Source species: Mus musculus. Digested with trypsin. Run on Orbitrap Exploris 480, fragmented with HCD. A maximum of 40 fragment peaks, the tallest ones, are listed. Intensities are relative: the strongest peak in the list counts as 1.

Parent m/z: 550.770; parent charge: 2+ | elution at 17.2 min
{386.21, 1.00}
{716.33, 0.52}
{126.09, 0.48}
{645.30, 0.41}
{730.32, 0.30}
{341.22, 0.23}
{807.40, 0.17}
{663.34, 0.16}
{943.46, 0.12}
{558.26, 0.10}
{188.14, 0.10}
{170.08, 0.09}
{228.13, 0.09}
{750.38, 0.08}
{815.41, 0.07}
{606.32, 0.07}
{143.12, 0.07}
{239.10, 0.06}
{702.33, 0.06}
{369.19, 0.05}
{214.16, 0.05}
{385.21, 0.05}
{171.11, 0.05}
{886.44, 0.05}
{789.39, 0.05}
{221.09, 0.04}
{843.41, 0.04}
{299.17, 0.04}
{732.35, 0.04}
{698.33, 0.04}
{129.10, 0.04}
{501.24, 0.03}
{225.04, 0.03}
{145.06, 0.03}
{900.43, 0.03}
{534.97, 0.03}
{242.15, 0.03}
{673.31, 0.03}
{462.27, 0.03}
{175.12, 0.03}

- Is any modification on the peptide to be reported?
  Yes, record malonylation on K3.

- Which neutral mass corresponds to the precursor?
  It comes to 1099.525 Da, via (m/z − 1.00728) × 2.

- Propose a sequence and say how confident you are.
  1) LGK[+86.0004]ASGDPGGR - 99%

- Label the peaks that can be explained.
  143.12 = a2, 145.06 = int SG, 171.11 = b2, 175.12 = y1, 369.19 = y4-NH3, 385.21 = b3, 386.21 = y4, 501.24 = y5, 558.26 = y6, 645.30 = y7, 698.33 = y8-H2O, 716.33 = y8

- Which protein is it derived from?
  tRNA (guanine(26)-N(2))-dimethyltransferase (Trmt1, Q3TX08), residues 358 to 368.